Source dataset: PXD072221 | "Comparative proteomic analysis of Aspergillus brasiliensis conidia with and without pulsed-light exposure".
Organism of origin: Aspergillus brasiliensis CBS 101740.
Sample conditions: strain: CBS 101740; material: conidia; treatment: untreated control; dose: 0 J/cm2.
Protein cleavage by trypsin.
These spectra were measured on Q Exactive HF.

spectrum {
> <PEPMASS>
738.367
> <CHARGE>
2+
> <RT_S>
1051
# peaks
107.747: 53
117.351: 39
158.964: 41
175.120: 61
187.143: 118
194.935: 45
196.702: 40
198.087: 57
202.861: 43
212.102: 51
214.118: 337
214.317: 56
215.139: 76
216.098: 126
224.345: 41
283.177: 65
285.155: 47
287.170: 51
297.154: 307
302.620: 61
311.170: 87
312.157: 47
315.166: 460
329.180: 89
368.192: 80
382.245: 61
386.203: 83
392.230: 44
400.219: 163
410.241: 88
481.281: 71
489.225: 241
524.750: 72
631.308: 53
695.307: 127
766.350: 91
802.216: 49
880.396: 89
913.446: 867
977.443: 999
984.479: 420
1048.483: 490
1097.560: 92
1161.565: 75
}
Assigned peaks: 175.120 y1, 695.307 y6, 766.350 y7, 880.396 y8, 977.443 y9, 489.225 y9^2+, 1048.483 y10, 524.750 y10^2+, 1161.565 y11, 214.118 b2, 315.166 b3, 913.446 y9-CH4SO, 984.479 y10-CH4SO, 297.154 b3-H2O, 410.241 b4-H2O, 481.281 b5-H2O, 287.170 a3, 187.143 internal TI-CO, 198.087 internal NT-H2O, 212.102 internal PN, 215.139 internal TI, 216.098 internal NT, 311.170 internal NTI-H2O, 329.180 internal NTI, 400.219 internal NTIA
Peptide matches: {"VNTIAPNAGTNM[Oxidation]TR": "99%"}
Elemental formula: C59H102N20O22S | Theoretical neutral mass: 1474.7198 Da | Matched intensity: 84% | Backbone bonds with an ion: 8 of 13 | From protein: Peroxisomal hydratase-dehydrogenase-epimerase (ASPBRDRAFT_36029, A0A1L9UYQ0) | Location: 482-495 | Order not fixed by the main ion series: V1-N2, G9-T13